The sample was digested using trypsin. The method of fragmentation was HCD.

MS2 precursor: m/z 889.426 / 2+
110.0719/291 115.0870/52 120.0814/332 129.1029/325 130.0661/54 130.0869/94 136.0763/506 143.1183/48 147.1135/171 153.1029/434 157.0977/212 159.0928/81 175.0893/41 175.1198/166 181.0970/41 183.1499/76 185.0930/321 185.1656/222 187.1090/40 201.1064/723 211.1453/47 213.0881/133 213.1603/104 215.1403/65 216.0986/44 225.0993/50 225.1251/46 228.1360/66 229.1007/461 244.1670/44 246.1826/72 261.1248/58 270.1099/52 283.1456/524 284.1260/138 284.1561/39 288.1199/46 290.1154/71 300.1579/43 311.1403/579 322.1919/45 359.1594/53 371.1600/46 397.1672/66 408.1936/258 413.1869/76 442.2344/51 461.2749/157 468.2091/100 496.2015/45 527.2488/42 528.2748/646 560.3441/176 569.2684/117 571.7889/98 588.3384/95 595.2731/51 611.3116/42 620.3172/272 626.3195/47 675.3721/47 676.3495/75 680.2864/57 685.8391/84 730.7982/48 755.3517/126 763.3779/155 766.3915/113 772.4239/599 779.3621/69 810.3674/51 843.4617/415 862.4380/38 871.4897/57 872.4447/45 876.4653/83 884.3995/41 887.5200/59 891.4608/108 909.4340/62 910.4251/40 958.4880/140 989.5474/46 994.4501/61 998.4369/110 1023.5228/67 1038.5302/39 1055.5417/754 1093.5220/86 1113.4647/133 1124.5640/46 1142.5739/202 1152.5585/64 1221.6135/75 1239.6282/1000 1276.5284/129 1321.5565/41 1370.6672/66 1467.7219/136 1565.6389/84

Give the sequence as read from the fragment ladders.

The neutral mass is 1776.837 Da for the 2+ precursor at m/z 889.426.

In the y series, reading runs from the C-terminus and begins at water plus a proton (19.018):
y1 147.1135: +128.0957 = K
y2 246.1826: +99.0691 = V
y4 461.2749: +215.0923 = maybe N + T, or Q + S; order not shown
y5 560.3441: +99.0692 = V
y6 675.3721: +115.0280 = D
y7 772.4239: +97.0518 = P
y8 843.4617: +71.0378 = A
y9 958.4880: +115.0263 = D
y10 1055.5417: +97.0537 = P
y11 1142.5739: +87.0322 = S
y12 1239.6282: +97.0543 = P
y13 1370.6672: +131.0390 = M
y14 1467.7219: +97.0547 = P
Spacing between the final y ion and MH+: 310.12 = maybe F + Y; order not shown

b fragments, read from the N-terminus, starting with one proton (1.007):
b2 311.1403: +310.1330 = maybe F + Y; order not shown
b3 408.1936: +97.0533 = P

From these steps alone: <310.1330>PMPSPDAPDV<215.0923>VK.

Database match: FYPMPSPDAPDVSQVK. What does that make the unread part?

310.1330 Da is FY, whose residues add up to 310.132.
215.0923 Da is SQ, whose residues add up to 215.091.
Peptide mass: 1776.839 Da (calculated).

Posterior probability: 0.99
Marked peaks: [(1239.6282, "y12"), (1055.5417, "y10"), (201.1064, "int(PM-CO)"), (528.2748, "y10 2+"), (772.4239, "y7"), (311.1403, "b2"), (283.1456, "a2"), (136.0763, "Imm-Y"), (229.1007, "int(PM)"), (843.4617, "y8"), (120.0814, "Imm-F"), (129.1029, "y1-H2O"), (185.0930, "int(PS)"), (620.3172, "y12 2+"), (408.1936, "b3"), (157.0977, "int(PS-CO)"), (1142.5739, "y11"), (560.3441, "y5"), (147.1135, "y1"), (461.2749, "y4"), (958.4880, "y9"), (284.1260, "int(PDA)"), (1467.7219, "y14"), (213.0881, "int(PD)"), (468.2091, "int(PSPDA)"), (571.7889, "y11 2+"), (130.0869, "y1-NH3"), (685.8391, "y13 2+"), (413.1869, "int(PMPS)"), (1221.6135, "y12-H2O"), (246.1826, "y2"), (1370.6672, "y13"), (228.1360, "int(QV)"), (261.1248, "int(YP)"), (595.2731, "int(PDAPDV)"), (626.3195, "int(PDVSQV)"), (675.3721, "y6"), (1124.5640, "y11-H2O"), (371.1600, "int(SPDA)"), (216.0986, "int(SQ)"), (527.2488, "int(PDVSQ)"), (611.3116, "y12-H2O 2+"), (187.1090, "int(VS)")]